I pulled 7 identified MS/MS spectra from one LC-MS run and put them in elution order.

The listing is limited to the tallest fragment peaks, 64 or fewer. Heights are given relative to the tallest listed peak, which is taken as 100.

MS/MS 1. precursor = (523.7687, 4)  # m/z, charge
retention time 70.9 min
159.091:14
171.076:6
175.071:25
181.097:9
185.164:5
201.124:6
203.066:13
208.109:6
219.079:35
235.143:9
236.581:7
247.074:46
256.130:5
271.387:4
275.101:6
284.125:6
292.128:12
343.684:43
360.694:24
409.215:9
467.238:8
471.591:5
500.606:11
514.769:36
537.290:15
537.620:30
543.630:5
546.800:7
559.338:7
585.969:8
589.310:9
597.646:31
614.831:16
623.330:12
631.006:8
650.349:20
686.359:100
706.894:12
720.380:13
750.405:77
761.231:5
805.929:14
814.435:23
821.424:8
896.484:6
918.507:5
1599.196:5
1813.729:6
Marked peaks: 614.831: y10++, 650.349: y11++ +A, 706.894: y12++ +I, 471.591: y12+++, 750.405: y13++ +S, 500.606: y13+++, 814.435: y14++ +Q, 597.646: y15+++ +Y, 203.066: b2 +DS, 537.290: y9-H2O++, 805.929: y14-NH3++, 284.125: b3-H2O, 175.071: a2
Plausible peptides: {"DSVYQSIAHYRPISNVSR": "high, 90%"}

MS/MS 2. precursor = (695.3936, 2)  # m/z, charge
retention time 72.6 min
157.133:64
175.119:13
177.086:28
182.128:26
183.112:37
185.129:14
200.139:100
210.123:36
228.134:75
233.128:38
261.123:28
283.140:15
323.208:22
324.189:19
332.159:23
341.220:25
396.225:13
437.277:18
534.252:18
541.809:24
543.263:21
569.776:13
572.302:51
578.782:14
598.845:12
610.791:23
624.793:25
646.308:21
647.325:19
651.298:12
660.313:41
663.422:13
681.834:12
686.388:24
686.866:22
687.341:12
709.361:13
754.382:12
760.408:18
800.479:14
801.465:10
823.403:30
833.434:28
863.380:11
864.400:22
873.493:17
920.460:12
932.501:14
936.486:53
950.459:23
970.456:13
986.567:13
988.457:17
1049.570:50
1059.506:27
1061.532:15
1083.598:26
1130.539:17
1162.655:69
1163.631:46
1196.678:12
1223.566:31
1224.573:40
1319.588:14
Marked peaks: 936.486: y7, 1049.570: y8 +I, 1162.655: y9 +L, 228.134: b2 +NL, 341.220: b3 +L, 210.123: b2-H2O, 323.208: b3-H2O, 324.189: b3-NH3, 437.277: b4-NH3, 200.139: a2, 686.388: p-H2O++
Plausible peptides: {"NLLIFGWGRWK": "high, 90%"}

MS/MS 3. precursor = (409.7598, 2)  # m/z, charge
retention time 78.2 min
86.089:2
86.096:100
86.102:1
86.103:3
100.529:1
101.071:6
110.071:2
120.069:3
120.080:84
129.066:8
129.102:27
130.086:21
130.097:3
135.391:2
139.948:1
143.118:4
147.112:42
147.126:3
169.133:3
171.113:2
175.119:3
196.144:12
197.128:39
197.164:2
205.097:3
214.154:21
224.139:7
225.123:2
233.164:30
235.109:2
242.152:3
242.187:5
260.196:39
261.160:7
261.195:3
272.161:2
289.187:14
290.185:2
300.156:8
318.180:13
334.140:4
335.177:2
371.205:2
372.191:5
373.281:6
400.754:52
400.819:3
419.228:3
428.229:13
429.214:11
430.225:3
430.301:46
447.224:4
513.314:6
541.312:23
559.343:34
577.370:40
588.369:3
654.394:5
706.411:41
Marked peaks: 147.112: y1 +K, 260.196: y2 +L, 373.281: y3 +I, 430.301: y4 +G, 577.370: y5 +F, 289.187: y5++, 242.152: b2 +QI, 129.102: y1-H2O, 130.086: y1-NH3, 242.187: y2-H2O, 224.139: b2-H2O, 225.123: b2-NH3, 371.205: b3-H2O, 372.191: b3-NH3, 428.229: b4-H2O, 429.214: b4-NH3, 541.312: b5-H2O, 654.394: b6-H2O, 101.071: a1, 214.154: a2, 400.754: p-H2O++, 143.118: internal GI-CO, 171.113: internal GI, 205.097: internal FG, 233.164: internal IF-CO, 261.160: internal IF, 318.180: internal IFG, 86.096: immonium L/I, 120.080: immonium F
Plausible peptides: {"QIFGILK": "very high, 99%"}

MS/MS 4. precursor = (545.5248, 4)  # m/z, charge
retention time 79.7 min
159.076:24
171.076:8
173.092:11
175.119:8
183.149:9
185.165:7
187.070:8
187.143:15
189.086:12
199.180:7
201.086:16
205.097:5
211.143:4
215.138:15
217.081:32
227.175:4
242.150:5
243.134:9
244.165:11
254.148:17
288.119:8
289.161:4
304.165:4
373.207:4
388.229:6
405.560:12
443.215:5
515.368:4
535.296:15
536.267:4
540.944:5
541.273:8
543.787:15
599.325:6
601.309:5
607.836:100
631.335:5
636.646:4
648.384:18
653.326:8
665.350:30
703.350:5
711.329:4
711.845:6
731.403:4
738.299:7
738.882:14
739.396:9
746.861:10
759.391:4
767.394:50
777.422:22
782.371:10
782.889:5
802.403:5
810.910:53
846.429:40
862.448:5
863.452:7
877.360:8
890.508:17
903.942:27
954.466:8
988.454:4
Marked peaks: 515.368: y4, 607.836: y10++, 405.560: y10+++, 665.350: y11++ +D, 738.882: y12++ +F, 767.394: y13++ +G, 810.910: y14++ +S, 540.944: y14+++, 846.429: y15++ +A, 903.942: y16++ +D, 954.466: y17++ +T, 636.646: y17+++, 159.076: b2 +GT, 373.207: b4 +IT, 599.325: y10-NH3++, 802.403: y14-NH3++, 254.148: b3-H2O, 244.165: a3, 541.273: p-NH3++++, 187.070: internal DA, 187.143: internal TI-CO, 189.086: internal TD-CO, 205.097: internal GF, 215.138: internal TI, 217.081: internal TD, 288.119: internal TDA
Plausible peptides: {"GTITDASGFDPMRDAEVLRK": "very high, 99%"}
Probable co-eluting peptide: AEIELFVNR, charge 2, m/z 545.80; its peaks: 175.119: y1, 201.086: b2, 289.161: y2, 388.229: y3, 443.215: b4, 535.296: y4, 648.384: y5, 777.422: y6, 890.508: y7

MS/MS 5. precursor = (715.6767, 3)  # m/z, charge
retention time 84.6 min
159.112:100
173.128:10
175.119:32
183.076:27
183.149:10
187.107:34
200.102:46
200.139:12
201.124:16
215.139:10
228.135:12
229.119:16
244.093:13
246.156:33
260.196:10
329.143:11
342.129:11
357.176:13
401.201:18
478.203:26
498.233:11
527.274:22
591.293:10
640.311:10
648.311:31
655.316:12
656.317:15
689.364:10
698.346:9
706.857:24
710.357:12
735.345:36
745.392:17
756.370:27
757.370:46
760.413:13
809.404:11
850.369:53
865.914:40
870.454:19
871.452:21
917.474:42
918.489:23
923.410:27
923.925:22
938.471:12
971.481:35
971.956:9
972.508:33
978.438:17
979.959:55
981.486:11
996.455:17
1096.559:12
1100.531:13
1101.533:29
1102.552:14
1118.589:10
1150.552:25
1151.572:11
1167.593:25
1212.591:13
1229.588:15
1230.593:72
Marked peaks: 175.119: y1 +R, 478.203: y4 +MGD, 591.293: y5 +I, 648.311: y6 +G, 735.345: y7 +S, 850.369: y8 +D, 978.438: y9 +Q, 865.914: y16++, 923.410: y17++ +D, 979.959: y18++ +I, 187.107: b2 +SV, 1096.559: b10, 1167.593: b11 +A, 1150.552: b11-NH3, 159.112: a2, 342.129: internal PED, 498.233: internal RPED
Plausible peptides: {"SVIDLRPEDAAQDSGIMGDR": "very high, 99%"}

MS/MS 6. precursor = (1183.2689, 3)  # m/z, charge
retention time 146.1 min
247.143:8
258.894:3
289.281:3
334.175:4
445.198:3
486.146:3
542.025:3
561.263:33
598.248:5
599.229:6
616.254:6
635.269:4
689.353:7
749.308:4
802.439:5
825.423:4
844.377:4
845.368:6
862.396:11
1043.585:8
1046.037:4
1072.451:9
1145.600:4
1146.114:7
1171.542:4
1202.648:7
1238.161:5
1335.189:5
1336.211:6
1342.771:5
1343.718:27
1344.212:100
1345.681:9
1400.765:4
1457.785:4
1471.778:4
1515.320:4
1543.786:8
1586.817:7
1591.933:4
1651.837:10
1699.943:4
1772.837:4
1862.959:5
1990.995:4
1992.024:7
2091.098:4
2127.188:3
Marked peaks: 561.263: y5, 689.353: y6 +K, 802.439: y7 +L, 1043.585: y9 +QI, 1342.771: y11 +WI, 1471.778: y12 +E, 1990.995: y16, 1145.600: y19++ +SLV, 1343.718: y23++, 247.143: b2 +FV, 334.175: b3 +S, 635.269: b6 +EGD, 749.308: b7 +N, 862.396: b8 +I, 1335.189: y23-NH3++, 844.377: b8-H2O, 845.368: b8-NH3
Plausible peptides: {"FVSEGDNIPDAISLVEYLNEWIQILKPSSDR": "high, 90%"}

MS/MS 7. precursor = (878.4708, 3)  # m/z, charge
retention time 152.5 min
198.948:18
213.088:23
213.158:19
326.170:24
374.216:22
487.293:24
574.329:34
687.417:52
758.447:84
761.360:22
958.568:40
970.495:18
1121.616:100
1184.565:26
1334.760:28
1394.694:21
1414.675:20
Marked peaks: 374.216: y3 +AQR, 487.293: y4 +L, 574.329: y5 +S, 687.417: y6 +L, 758.447: y7 +A, 958.568: y9 +SI, 1121.616: y10 +Y, 1334.760: y12 +NV, 213.088: b2-H2O, 326.170: b3-H2O
Plausible peptides: {"ETILGLAETLEENVYSIALSLAQR": "high, 90%"}

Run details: Material from Cricetulus griseus was analysed. Sample details: strain: CHO-K1 (monoclonal antibody producing); material: cells; medium: SFM-II; treatment: 37 °C (no shift). The protease used was trypsin. Instrument and fragmentation method: Orbitrap Eclipse, HCD.